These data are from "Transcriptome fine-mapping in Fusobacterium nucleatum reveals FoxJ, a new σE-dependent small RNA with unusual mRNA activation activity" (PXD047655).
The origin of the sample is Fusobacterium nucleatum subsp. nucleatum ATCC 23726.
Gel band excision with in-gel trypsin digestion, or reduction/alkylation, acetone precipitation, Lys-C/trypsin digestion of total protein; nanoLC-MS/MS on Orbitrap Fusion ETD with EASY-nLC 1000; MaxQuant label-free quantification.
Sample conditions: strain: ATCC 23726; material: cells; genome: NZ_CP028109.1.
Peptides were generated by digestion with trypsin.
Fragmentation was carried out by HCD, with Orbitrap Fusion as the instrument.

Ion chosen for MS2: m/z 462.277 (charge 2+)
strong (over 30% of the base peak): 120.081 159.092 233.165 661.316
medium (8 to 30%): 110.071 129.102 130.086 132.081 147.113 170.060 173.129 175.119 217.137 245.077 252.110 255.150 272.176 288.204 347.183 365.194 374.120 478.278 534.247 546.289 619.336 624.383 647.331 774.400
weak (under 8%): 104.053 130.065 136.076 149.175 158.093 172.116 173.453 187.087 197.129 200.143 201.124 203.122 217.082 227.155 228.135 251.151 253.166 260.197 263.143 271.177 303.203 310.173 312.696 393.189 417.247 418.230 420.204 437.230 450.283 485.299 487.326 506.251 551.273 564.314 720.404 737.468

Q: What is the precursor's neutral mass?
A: Using (m/z − 1.00728) × 2, the mass is 922.539 Da.

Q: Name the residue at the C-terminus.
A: Lysine (K).

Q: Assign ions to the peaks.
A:
y1 +K: 147.113
y2 +I: 260.197
y4 +NI: 487.326
y5 +H: 624.383
y5++: 312.696
y6 +L: 737.468
b3 +WLH: 437.230
b4 +N: 551.273
y1-H2O: 129.102
y1-NH3: 130.086
b4-NH3: 534.247
b5-NH3: 647.331
a2: 272.176
int(LHN): 365.194
int(LHNI): 478.278
H immonium: 110.071
W immonium: 159.092

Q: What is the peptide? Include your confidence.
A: WLHNIIK (confidence 99%)